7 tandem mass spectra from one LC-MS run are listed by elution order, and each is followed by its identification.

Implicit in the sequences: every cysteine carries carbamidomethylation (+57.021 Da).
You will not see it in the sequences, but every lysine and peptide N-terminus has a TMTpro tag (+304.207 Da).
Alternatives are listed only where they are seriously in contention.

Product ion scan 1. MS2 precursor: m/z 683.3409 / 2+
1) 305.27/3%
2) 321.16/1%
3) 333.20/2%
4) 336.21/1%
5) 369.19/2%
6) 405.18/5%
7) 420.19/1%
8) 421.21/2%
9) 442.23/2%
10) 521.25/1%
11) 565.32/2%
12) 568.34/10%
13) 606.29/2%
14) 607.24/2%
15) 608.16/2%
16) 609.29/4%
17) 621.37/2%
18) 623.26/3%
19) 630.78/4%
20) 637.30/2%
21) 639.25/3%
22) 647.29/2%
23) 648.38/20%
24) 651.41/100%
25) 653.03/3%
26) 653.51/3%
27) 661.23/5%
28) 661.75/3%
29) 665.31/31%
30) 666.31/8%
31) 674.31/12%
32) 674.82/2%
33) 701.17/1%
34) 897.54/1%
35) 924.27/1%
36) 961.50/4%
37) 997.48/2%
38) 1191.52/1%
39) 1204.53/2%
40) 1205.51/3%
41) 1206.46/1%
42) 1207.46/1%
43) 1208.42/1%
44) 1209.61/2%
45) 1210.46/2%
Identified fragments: 405.18: y3 +TER, 961.50: b6, 568.34: b3-H2O, 674.31: p-H2O^2+
Proposed peptide: HSGM[Oxidation]IDTER
ID confidence: probable, 90%
Other possibilities: none found
Mods: oxidation on M4; Explained intensity: 12%; Backbone bonds with an ion: 1 of 8; From protein: Lipase (Secreted protein) (KY5_0236, A0A291Q182); Taxon: Streptomyces formicae; Neutral mass: 1364.667 Da; Order not shown by the fragments: H1-D6, T7-R9

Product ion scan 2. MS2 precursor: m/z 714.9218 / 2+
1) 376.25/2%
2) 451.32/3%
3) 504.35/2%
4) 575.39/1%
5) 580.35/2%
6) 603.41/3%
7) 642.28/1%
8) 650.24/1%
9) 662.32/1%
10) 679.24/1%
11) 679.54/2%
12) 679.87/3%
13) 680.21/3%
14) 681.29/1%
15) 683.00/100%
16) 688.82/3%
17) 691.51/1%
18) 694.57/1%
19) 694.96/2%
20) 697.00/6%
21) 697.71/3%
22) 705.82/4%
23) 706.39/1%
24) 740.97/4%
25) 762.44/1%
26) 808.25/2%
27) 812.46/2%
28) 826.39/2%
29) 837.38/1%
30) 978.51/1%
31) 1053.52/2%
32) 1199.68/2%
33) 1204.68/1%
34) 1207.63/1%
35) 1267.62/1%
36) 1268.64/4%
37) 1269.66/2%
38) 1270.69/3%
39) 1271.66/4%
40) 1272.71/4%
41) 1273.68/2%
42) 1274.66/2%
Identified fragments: 451.32: y1 +K, 580.35: y2 +E, 679.54: y3 +V, 1053.52: y6 +QVM[Oxidation], 603.41: b3 +AQV, 978.51: b6 +M[Oxidation]VE, 705.82: p-H2O^2+
Proposed peptide: AQVM[Oxidation]VEK
ID confidence: probable, 90%
Other possibilities: none found
Mods: oxidation on M4; Explained intensity: 9%; Backbone bonds with an ion: 5 of 6; From protein: 3-hydroxybutyryl-CoA dehydrogenase, 3-hydroxyacyl-CoA dehydrogenase (KY5_1386, A0A291Q4K8); Taxon: Streptomyces formicae; Neutral mass: 1427.829 Da; Order not shown by the fragments: Q2-V3

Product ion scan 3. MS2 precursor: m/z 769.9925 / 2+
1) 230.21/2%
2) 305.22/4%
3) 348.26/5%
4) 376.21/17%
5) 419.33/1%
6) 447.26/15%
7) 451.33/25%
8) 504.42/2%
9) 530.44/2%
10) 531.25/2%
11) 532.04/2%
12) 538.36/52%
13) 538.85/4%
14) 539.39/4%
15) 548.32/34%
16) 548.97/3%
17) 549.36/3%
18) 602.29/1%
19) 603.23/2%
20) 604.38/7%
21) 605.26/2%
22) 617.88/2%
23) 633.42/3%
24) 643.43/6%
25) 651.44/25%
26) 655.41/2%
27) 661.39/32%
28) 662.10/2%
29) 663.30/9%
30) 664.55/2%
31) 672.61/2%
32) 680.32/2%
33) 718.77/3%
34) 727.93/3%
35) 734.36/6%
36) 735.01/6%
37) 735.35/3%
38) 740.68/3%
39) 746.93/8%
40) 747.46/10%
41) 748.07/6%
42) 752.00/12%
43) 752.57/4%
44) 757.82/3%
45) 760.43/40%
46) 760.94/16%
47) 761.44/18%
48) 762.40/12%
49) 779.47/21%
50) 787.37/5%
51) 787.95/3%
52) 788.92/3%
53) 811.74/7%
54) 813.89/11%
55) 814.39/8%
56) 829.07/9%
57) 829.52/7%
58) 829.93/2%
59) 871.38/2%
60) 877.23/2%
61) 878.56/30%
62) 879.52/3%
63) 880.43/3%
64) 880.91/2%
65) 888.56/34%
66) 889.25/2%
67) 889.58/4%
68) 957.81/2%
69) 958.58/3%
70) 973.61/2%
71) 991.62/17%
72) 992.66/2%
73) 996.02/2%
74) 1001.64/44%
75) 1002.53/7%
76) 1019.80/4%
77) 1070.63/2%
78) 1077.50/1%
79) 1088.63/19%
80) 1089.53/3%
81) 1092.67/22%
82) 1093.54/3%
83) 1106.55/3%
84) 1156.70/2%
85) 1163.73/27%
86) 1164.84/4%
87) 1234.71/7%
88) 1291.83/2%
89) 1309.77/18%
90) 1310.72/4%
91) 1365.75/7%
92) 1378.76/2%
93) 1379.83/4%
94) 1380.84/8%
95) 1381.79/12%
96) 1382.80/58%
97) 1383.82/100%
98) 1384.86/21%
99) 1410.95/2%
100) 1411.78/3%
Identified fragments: 451.33: y1 +K, 538.36: y2 +S, 651.44: y3 +I, 779.47: y4 +Q, 878.56: y5 +V, 991.62: y6 +L, 1092.67: y7 +T, 1163.73: y8 +A, 376.21: b1 +A, 447.26: b2 +A, 548.32: b3 +T, 661.39: b4 +L, 760.43: b5 +V, 888.56: b6 +Q, 1001.64: b7 +I, 1088.63: b8 +S, 643.43: b4-H2O, 1070.63: b8-H2O, 348.26: a1, 419.33: a2, 760.94: p-H2O^2+, 879.52: y5 iso1, 992.66: y6 iso1, 1002.53: b7 iso1, 1089.53: b8 iso1, 1093.54: y7 iso1, 1164.84: y8 iso1
Proposed peptide: AATLVQISK
ID confidence: confident, 99%
Other possibilities: none found
Mods: only the fixed ones; Explained intensity: 50%; Backbone bonds with an ion: 8 of 8; From protein: Uncharacterized protein (KY5_7900c, A0A291QMY5); Taxon: Streptomyces formicae; Neutral mass: 1537.970 Da; Order not shown by the fragments: none

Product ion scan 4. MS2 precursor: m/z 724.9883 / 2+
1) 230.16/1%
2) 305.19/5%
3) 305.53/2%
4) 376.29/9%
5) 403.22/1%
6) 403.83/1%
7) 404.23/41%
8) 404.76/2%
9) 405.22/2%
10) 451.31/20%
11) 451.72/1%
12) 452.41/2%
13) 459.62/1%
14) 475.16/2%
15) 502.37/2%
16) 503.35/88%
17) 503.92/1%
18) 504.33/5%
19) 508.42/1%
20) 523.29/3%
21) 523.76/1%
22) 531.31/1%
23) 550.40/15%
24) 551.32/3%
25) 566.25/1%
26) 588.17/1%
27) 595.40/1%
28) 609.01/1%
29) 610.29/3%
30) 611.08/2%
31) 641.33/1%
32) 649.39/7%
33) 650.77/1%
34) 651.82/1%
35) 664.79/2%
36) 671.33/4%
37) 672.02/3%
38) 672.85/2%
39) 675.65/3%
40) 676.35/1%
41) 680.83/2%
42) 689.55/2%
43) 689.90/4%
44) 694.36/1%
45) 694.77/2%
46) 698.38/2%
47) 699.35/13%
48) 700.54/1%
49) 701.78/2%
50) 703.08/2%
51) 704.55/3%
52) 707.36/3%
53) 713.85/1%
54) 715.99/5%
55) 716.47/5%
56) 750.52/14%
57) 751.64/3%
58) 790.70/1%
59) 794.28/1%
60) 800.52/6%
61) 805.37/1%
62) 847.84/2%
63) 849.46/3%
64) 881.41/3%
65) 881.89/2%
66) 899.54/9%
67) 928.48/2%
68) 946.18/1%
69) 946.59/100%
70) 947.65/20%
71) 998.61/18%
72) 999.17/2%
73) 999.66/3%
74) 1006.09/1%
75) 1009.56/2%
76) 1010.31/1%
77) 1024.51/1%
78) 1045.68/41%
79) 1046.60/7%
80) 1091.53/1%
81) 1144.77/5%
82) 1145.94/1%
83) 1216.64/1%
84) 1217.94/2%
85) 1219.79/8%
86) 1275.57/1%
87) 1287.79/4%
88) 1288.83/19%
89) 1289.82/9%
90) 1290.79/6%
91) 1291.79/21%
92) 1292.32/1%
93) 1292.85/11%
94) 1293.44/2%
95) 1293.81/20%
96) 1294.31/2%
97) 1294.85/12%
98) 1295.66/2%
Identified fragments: 451.31: y1 +K, 550.40: y2 +V, 649.39: y3 +V, 750.52: y4 +T, 849.46: y5 +V, 946.59: y6 +P, 1045.68: y7 +V, 523.29: y7^2+, 404.23: b1 +V, 503.35: b2 +V, 699.35: b4 +PV, 800.52: b5 +T, 899.54: b6 +V, 998.61: b7 +V, 376.29: a1, 715.99: p-H2O^2+, 551.32: y2 iso1, 700.54: b4 iso1, 751.64: y4 iso1, 947.65: y6 iso1, 1046.60: y7 iso1
Proposed peptide: VVPVTVVK
ID confidence: confident, 99%
Other possibilities: none found
Mods: only the fixed ones; Explained intensity: 64%; Backbone bonds with an ion: 7 of 7; From protein: Large ribosomal subunit protein uL3 (rplC, A0A291QEC9); Taxon: Streptomyces formicae; Neutral mass: 1447.962 Da; Order not shown by the fragments: none

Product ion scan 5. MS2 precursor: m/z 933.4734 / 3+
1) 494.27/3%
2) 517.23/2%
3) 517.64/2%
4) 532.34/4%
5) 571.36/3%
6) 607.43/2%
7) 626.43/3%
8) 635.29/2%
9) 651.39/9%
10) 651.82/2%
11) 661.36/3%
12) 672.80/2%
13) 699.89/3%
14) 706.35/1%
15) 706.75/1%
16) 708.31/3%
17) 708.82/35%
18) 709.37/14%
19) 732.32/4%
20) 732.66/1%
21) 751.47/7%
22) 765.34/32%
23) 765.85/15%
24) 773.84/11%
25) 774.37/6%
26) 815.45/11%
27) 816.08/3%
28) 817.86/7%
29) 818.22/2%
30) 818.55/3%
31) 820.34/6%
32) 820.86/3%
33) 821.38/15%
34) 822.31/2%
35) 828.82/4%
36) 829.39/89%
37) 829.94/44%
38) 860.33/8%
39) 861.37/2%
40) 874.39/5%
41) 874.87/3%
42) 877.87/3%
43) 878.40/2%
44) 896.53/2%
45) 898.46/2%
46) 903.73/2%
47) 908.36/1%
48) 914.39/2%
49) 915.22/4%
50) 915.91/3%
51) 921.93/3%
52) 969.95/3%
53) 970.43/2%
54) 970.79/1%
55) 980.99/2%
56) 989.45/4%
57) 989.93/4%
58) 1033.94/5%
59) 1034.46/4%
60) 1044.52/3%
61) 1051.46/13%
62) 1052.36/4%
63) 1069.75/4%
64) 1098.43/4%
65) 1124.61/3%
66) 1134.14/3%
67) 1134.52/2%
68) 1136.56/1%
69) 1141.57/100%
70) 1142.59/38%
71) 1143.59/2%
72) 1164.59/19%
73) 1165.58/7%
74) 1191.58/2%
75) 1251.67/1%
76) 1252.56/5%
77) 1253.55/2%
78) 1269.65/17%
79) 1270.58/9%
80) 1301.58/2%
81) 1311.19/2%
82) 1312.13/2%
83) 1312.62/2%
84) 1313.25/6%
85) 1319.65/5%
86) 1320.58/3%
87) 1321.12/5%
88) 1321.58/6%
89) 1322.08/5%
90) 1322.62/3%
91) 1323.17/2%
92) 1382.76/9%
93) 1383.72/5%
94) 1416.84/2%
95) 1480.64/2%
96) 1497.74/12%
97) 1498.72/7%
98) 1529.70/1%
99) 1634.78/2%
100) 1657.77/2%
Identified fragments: 532.34: y5, 661.36: y6 +E, 732.32: y7 +A, 860.33: y8 +Q, 1044.52: y10 +IA, 1141.57: y11 +P, 571.36: y11^2+, 1269.65: y12 +Q, 1382.76: y13 +L, 1497.74: y14 +D, 1634.78: y15 +H, 817.86: y15^2+, 874.39: y16^2+ +L, 989.45: y18^2+ +TE, 821.38: b5, 1051.46: b7 +TE, 1164.59: b8 +L, 651.39: b9^2+ +H, 708.82: b10^2+ +D, 1529.70: b11 +L, 765.34: b11^2+, 1657.77: b12 +Q, 829.39: b12^2+, 877.87: b13^2+ +P, 969.95: b15^2+ +IA, 1033.94: b16^2+ +Q, 1069.75: b17^2+ +A, 1134.14: b18^2+ +E, 1312.62: b22^2+, 1252.56: y12-NH3, 822.31: b5 iso1, 861.37: y8 iso1, 1052.36: b7 iso1, 1142.59: y11 iso1, 1165.58: b8 iso1, 1253.55: y12-NH3 iso1, 1270.58: y12 iso1, 1383.72: y13 iso1, 1498.72: y14 iso1
Proposed peptide: SGWADTELHDLQPIAQAENTAAR
ID confidence: confident, 99%
Other possibilities: none found
Mods: only the fixed ones; Explained intensity: 66%; Backbone bonds with an ion: 13 of 22; From protein: Xaa-Pro aminopeptidase (KY5_3975, A0A291QC02); Taxon: Streptomyces formicae; Neutral mass: 2797.398 Da; Order not shown by the fragments: S1-D5, T6-E7, I14-A15, N19-A22

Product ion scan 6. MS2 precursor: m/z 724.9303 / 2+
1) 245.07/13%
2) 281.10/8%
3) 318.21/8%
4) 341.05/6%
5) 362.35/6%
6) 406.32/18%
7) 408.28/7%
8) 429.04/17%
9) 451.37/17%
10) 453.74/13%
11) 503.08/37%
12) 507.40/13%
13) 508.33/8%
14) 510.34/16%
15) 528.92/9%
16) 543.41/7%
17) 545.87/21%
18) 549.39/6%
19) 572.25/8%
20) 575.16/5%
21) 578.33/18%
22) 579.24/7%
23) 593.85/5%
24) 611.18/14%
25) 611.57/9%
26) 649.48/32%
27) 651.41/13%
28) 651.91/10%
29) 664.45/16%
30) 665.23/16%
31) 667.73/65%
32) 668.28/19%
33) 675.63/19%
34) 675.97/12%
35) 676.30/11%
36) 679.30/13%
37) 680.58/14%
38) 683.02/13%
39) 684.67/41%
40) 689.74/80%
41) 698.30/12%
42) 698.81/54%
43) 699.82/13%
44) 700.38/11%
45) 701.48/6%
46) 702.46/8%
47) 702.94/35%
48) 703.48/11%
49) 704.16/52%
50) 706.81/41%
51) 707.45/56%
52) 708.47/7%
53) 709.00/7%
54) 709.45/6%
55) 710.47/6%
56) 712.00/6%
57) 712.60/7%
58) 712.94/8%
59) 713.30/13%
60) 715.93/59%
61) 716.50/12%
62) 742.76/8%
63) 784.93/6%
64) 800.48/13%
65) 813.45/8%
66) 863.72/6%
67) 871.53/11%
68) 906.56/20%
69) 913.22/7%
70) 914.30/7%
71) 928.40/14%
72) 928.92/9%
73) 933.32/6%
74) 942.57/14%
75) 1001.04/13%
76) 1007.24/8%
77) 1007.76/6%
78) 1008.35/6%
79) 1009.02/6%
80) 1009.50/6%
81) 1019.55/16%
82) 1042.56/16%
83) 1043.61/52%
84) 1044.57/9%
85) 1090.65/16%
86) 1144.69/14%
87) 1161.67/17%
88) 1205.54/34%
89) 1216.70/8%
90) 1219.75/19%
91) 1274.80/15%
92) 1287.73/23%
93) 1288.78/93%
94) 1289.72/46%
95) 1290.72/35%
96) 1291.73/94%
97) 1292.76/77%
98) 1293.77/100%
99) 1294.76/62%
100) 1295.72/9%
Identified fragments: 543.41: y5, 800.48: y7 +AW, 871.53: y8 +A, 942.57: y9 +A, 1043.61: y10 +T, 406.32: b1 +T, 507.40: b2 +T, 578.33: b3 +A, 649.48: b4 +A, 906.56: b6 +AW, 1019.55: b7 +I, 1090.65: b8 +A, 1161.67: b9 +A, 1274.80: b10 +I, 712.60: y6-NH3, 702.46: b5-H2O, 715.93: p-H2O^2+, 579.24: b3 iso1, 1044.57: y10 iso1
Proposed peptide: TTAAAWIAAIR
ID confidence: probable, 90%
Other possibilities: none found
Mods: only the fixed ones; Explained intensity: 17%; Backbone bonds with an ion: 9 of 10; From protein: Superfamily II DNA and RNA helicase (KY5_6042, A0A291QGX1); Taxon: Streptomyces formicae; Neutral mass: 1447.846 Da; Order not shown by the fragments: A5-W6

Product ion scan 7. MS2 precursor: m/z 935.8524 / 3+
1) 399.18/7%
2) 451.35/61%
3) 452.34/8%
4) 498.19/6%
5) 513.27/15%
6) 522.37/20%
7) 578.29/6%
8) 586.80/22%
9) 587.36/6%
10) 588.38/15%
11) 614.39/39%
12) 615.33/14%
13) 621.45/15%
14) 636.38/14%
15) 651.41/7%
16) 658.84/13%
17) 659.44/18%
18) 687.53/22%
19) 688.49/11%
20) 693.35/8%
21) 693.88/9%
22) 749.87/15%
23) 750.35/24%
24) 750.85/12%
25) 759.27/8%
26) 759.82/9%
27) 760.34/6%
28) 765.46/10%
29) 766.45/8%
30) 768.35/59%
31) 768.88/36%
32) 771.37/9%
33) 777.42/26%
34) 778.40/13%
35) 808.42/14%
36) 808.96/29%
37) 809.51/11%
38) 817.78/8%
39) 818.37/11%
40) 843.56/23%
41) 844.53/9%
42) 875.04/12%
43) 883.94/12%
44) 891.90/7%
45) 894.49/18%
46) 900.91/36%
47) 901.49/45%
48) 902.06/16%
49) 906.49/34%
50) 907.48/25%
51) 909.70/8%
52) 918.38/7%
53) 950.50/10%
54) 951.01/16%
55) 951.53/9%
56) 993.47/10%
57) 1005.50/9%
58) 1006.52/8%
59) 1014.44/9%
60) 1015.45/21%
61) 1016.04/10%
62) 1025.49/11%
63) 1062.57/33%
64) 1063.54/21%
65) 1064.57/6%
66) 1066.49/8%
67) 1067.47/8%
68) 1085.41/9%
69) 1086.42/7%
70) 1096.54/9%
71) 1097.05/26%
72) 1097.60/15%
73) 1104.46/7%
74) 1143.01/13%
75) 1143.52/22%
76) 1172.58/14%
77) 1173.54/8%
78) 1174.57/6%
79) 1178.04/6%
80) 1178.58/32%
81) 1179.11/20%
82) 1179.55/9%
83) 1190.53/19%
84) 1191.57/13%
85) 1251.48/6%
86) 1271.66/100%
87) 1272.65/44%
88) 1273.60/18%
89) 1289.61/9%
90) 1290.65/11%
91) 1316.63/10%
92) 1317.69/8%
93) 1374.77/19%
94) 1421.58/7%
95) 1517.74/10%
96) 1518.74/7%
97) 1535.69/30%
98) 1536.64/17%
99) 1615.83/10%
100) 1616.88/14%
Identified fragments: 451.35: y1 +K, 614.39: y2 +Y, 777.42: y3 +Y, 906.49: y4 +E, 1005.50: y5 +V, 1062.57: y6 +G, 1190.53: y7 +Q, 1289.61: y8 +V, 588.38: b3 +VAI, 687.53: b4 +V, 843.56: b6 +GV, 658.84: b11^2+, 1615.83: b14 +SLV, 808.96: b14^2+, 901.49: b16^2+ +QG, 951.01: b17^2+ +V, 1097.05: b19^2+ +EY, 1178.58: b20^2+ +Y, 1271.66: y8-H2O, 891.90: b16-H2O^2+, 452.34: y1 iso1, 615.33: y2 iso1, 688.49: b4 iso1, 778.40: y3 iso1, 844.53: b6 iso1, 1063.54: y6 iso1, 1191.57: y7 iso1, 1272.65: y8-H2O iso1
Proposed peptide: VAIVGVGNCAASLVQGVEYYK
ID confidence: confident, 99%
Other possibilities: none found
Mods: only the fixed ones; Explained intensity: 43%; Backbone bonds with an ion: 12 of 20; Neutral mass: 2804.535 Da; Order not shown by the fragments: V1-I3, G5-V6, G7-A11, S12-L13

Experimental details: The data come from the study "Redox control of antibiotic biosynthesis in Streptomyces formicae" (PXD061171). The sample under study is from Streptomyces formicae. enzyme=trypsin. Instrument and fragmentation method: Orbitrap Eclipse, CID. Expect fragment mass errors of up to 0.5 m/z.